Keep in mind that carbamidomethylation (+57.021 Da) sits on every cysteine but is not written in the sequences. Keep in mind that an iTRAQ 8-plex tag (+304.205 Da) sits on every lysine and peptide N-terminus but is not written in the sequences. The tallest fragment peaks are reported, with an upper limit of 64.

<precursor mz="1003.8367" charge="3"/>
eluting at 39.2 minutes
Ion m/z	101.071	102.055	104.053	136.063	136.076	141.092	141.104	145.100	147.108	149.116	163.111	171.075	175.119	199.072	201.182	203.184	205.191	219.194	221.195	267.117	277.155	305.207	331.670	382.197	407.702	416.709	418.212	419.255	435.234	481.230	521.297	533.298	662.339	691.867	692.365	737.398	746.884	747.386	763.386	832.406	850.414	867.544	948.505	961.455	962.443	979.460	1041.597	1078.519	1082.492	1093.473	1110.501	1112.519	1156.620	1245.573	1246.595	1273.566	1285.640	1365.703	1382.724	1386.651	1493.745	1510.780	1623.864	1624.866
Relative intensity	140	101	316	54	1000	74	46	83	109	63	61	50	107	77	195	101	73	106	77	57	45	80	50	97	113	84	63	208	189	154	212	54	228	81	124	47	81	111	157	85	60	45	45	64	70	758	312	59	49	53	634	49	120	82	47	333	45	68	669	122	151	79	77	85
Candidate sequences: {"NGGETSEMYLIQPEDSSKPYR": "very strong, 99%"}
Modified residues: only the fixed ones
Theoretical neutral mass: 3008.5011 Da
Explained intensity: 77%
Backbone bonds with an ion: 16 of 20
From protein: Fibrinogen beta chain (FGB, A0A452ENA3)
Residues: 250-270
Order not shown by the fragments: P13-E14, P19-Y20
Annotation:
| m/z | ion |
|---|---|
| 136.08 | immonium Y |
| 979.46 | b7 |
| 1382.72 | y9 |
| 1110.50 | b8 |
| 1273.57 | b9 |
| 104.05 | immonium M |
| 1041.60 | y6 |
| 662.34 | b4 |
| 521.30 | y6++ |
| 419.26 | b1 |
| 435.23 | y3 |
| 763.39 | b5 |
| 1493.75 | y10-NH3 |
| 101.07 | immonium Q |
| 692.37 | y9++ M+1 |
| 1386.65 | b10 |
| 1156.62 | y7 |
| 747.39 | y10-NH3++ |
| 175.12 | y1 |
| 102.06 | immonium E |
| 832.41 | b6-H2O |
| 1624.87 | y11 M+1 |
| 1245.57 | a9 |
| 746.88 | y10-H2O++ |
| 691.87 | y9++ |
| 1510.78 | y10 |
| 1623.86 | y11 |
| 962.44 | b7-NH3 |
| 1365.70 | y9-NH3 |
| 961.46 | b7-H2O |
| 418.21 | y3-NH3 |
| 850.41 | b6 |
| 533.30 | b3 |
| 1093.47 | b8-NH3 |
| 277.16 | int YL |
| 867.54 | y4 |

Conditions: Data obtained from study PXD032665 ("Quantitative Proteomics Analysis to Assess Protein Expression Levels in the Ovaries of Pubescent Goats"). Sampled organism(s): Capra hircus. Experimental condition: strain: Anhui white goat; material: ovary; itraq mix: prepubertal and pubertal ovaries. Protein digestion was performed with trypsin. Instrument used: Q Exactive HF.